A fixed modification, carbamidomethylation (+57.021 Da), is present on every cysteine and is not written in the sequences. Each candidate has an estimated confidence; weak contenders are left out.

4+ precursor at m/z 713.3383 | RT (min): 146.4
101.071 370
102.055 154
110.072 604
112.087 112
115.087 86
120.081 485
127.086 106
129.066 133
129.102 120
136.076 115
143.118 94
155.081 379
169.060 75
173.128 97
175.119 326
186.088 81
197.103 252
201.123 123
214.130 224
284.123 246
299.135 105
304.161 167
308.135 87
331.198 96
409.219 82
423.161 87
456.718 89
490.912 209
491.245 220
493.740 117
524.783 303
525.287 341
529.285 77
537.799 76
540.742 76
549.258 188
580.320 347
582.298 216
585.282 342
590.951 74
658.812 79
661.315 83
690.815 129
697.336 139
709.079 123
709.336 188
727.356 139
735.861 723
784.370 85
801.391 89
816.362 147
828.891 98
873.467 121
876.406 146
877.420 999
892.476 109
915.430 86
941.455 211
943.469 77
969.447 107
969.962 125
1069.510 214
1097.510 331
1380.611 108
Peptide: GRP[+15.9949]GQQGSQGQPGEP[+15.9949]GHDGTPGRPGPPGR [0.35]; something else [0.65]
Peak assignments: immonium Q 101.071; immonium E 102.055; immonium H 110.072; immonium R-NH3 112.087; internal PG-CO 127.086; internal PG 155.081; y1 175.119; internal GQ 186.088; b2-NH3 197.103; b2 214.130; internal PGE 284.123; internal P[+15.9949]GQ 299.135; internal P[+15.9949]GH 308.135; y4-NH3 409.219; internal P[+15.9949]GHD 423.161; b9++ 456.718; y15+++ 490.912; y15+++ 13C 491.245; y11++ 524.783; y11++ 13C 525.287; b11-NH3++ 540.742; b11++ 549.258; y6 580.320; y12++ 582.298; y18+++ 585.282; b14++ 690.815; b7 697.336; precursor-NH3++++ 709.079; precursor-NH3++++ 13C 709.336; y15-NH3++ 727.356; y15++ 735.861; b8 784.370; y17++ 828.891; y9-NH3 873.467; y18++ 877.420; y19++ 941.455; b10 969.447; y20++ 969.962; a11 1069.510; b11 1097.510; b14 1380.611

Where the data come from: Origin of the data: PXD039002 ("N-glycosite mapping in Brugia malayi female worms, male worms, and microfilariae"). Sample origin: Brugia malayi. The protease used was trypsin. The instrument used was Q Exactive.